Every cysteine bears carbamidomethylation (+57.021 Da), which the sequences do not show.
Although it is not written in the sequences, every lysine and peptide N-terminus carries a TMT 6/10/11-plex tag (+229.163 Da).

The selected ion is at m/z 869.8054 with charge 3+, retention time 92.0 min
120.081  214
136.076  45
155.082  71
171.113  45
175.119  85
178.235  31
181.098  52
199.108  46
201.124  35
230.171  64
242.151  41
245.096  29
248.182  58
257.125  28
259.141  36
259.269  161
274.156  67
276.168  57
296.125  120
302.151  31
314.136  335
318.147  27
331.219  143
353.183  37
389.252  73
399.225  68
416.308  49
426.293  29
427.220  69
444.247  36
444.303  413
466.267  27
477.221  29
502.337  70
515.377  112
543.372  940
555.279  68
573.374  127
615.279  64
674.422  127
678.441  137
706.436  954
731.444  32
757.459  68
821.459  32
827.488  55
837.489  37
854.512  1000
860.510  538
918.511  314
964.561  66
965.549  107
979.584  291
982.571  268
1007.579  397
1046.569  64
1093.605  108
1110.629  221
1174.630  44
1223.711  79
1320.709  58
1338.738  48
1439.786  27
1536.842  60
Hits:
  TLVYPGFPTDLQQPM(ox)TALLTR | 99%
Molecular formula: C116[13C]4H192N27[15N]O34S
Monoisotopic mass: 2606.3981 Da
Mass error: -1.4 ppm
Explained intensity: 90%
Protein's organism: Bacillus subtilis
Observed mass: 2606.394 Da
Matched peaks:
120.081,Imm-F
136.076,Imm-Y
155.082,internal PG
171.113,internal PT-CO
175.119,y1
181.098,internal PT-H2O
199.108,internal PT
230.171,intact tag
242.151,internal LQ
245.096,internal PM(ox)
257.125,internal QQ
259.141,y2-NH3
276.168,y2
296.125,internal PTD-H2O
302.151,internal PGF
314.136,internal PTD
318.147,internal YPG
331.219,b1
389.252,y3
416.308,a2
426.293,b2-H2O
427.220,internal PTDL
444.303,b2
502.337,y4
515.377,a3
543.372,b3
555.279,internal PTDLQ
573.374,y5
615.279,internal PGFPTD
674.422,y6
678.441,a4
706.436,b4
757.459,y7-CH4SO
821.459,y7
854.512,y8-CH4SO
860.510,b6
918.511,y8
979.584,a7
982.571,y9-CH4SO
1007.579,b7
1046.569,y9
1110.629,y10-CH4SO
1174.630,y10
1223.711,y11-CH4SO
1320.709,b10
1338.738,y12-CH4SO
1439.786,y13-CH4SO
1536.842,y14-CH4SO

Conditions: The sample was obtained from Bacillus subtilis PY79. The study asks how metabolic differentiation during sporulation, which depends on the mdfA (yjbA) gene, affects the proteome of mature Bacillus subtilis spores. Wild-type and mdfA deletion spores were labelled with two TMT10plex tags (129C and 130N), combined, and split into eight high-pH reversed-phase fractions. Experimental condition: strain: PY79; material: mature spores; extract: high pH reversed-phase peptide fraction; fraction: 7. The proteins underwent trypsin digestion. Spectrometer: Orbitrap Fusion.